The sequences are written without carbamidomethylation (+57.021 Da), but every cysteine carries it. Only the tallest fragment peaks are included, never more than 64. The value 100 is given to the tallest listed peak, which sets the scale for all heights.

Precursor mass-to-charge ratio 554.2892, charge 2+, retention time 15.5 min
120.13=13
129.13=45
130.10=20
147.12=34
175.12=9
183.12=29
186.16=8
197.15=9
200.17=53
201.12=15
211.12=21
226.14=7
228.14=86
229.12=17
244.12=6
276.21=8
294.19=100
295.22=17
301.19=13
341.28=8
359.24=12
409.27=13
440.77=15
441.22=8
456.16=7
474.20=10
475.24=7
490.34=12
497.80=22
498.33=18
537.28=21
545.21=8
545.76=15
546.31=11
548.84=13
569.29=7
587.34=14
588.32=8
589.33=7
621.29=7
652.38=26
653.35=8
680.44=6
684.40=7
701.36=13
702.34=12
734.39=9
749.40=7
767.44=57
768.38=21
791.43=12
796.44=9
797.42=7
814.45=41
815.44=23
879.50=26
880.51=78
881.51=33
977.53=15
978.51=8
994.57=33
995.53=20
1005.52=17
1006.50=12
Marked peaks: 147.12 y1; 294.19 y2; 409.27 y3; 537.28 y4; 652.38 y5; 767.44 y6; 880.51 y7; 440.77 y7^2; 994.57 y8; 497.80 y8^2; 228.14 b2; 341.28 b3; 456.16 b4; 814.45 b7; 129.13 y1-H2O; 276.21 y2-H2O; 749.40 y6-H2O; 977.53 y8-NH3; 211.12 b2-NH3; 796.44 b7-H2O; 200.17 a2; 120.13 immonium F; 653.35 y5+i; 768.38 y6+i; 815.44 b7+i; 881.51 y7+i; 978.51 y8-NH3+i; 995.53 y8+i
Leading candidate: LNLDDKDFK
Confidence in the match: 99%
Modified residues: none; Theoretical neutral mass: 1106.5608 Da; Backbone bonds with an ion: 8 of 8; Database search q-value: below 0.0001; Organism: Nitrosopumilus maritimus; Neutral mass: 1106.564 Da; Order not fixed by the main ion series: none

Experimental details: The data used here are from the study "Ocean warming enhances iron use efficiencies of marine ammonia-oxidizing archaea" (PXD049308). The sample derives from Nitrosopumilus maritimus SCM1. Recorded for this sample: strain: SCM1; material: whole cells; medium: trace metal clean medium with 1 mM ammonia. Cleaved with trypsin. Instrument used: Orbitrap Fusion. MS2 resolution: low (0.5 m/z tolerance).